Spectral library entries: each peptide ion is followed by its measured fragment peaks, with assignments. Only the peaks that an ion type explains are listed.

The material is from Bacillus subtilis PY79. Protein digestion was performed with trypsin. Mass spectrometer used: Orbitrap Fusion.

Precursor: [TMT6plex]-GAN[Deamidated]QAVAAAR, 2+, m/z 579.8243
(672.354;100) "b(5)+",(686.397;65) "y(7)+",(175.119;50) "y(1)+",(473.257;47) "b(3)+",(230.171;37) "intact tag",
(601.316;36) "b(4)+",(771.422;35) "b(6)+",(842.456;30) "b(7)+",(913.495;20) "b(8)+",(158.093;10) "y(1)-NH3+",
(229.130;9) "y(2)-NH3+",(801.423;9) "y(8)+",(143.082;9) "int AA",(287.193;8) "b(1)+",(872.461;8) "y(9)+",
(743.427;8) "a(6)+",(558.336;8) "y(6)+",(644.361;8) "a(5)+",(115.087;7) "int AA-CO",(388.232;7) "y(4)+",
(358.230;6) "b(2)+",(300.168;6) "y(3)-NH3+",(330.235;6) "a(2)+",(112.087;5) "immonium R-NH3",(315.131;5) "int AN[Deamidated]Q",
(669.373;4) "y(7)-NH3+",(371.205;4) "y(4)-NH3+",(487.301;4) "y(5)+",(317.194;4) "y(3)+",(246.157;4) "y(2)+",
(244.094;4) "int N[Deamidated]Q"
Match probability: 99%

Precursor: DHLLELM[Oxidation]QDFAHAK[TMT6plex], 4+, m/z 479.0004
(447.314;100) "y(2)+",(584.373;91) "y(3)+",(253.094;65) "b(2)+",(366.178;64) "b(3)+",(376.277;57) "y(1)+",
(608.305;45) "b(5)+",(110.072;43) "immonium H",(1028.537;40) "y(7)-NH3+",(655.411;38) "y(4)+",(802.479;34) "y(5)+",
(230.171;23) "intact tag",(917.505;22) "y(6)+",(721.390;17) "b(6)+",(120.081;11) "immonium F",(209.104;10) "int AH",
(514.281;10) "y(7)-H2O++",(348.168;9) "b(3)-H2O+",(225.099;8) "a(2)+",(235.108;7) "int DF-CO",(235.083;6) "b(2)-H2O+",
(703.379;6) "b(6)-H2O+",(590.295;6) "b(5)-H2O+",(580.311;5) "a(5)+",(102.055;5) "immonium E",(251.151;4) "int HL",
(1128.604;4) "y(8)-CH4SO+",(101.071;4) "immonium Q",(356.173;4) "int FAH",(263.103;3) "int DF",(693.394;3) "a(6)+"
Match probability: 99%

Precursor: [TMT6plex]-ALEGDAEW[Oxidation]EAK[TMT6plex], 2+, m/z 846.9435
(230.171;100) "intact tag",(715.385;78) "b(5)+",(301.208;51) "b(1)+",(760.421;41) "y(4)-H2O+",(376.277;38) "y(1)+",
(915.464;37) "b(7)+",(447.314;32) "y(2)+",(543.336;30) "b(3)+",(273.213;24) "a(1)+",(414.293;24) "b(2)+",
(786.422;23) "b(6)+",(978.511;20) "y(6)+",(887.470;15) "a(7)+",(1117.538;14) "b(8)+",(1246.582;13) "b(9)+",
(778.430;13) "y(4)+",(1150.560;11) "y(8)+",(386.298;11) "a(2)+",(515.341;11) "a(3)+",(576.357;10) "y(3)+",
(1279.603;7) "y(9)+",(600.358;7) "b(4)+",(758.428;7) "a(6)+",(907.475;6) "y(5)+",(1317.620;6) "b(10)+",
(314.115;4) "int EW[Oxidation]-H2O",(1392.692;4) "y(10)+",(1218.584;4) "a(9)+",(1132.548;4) "y(8)-H2O+",(889.463;3) "y(5)-H2O+",
(332.125;3) "int EW[Oxidation]",(837.941;3) "p-H2O++"
Match probability: 90%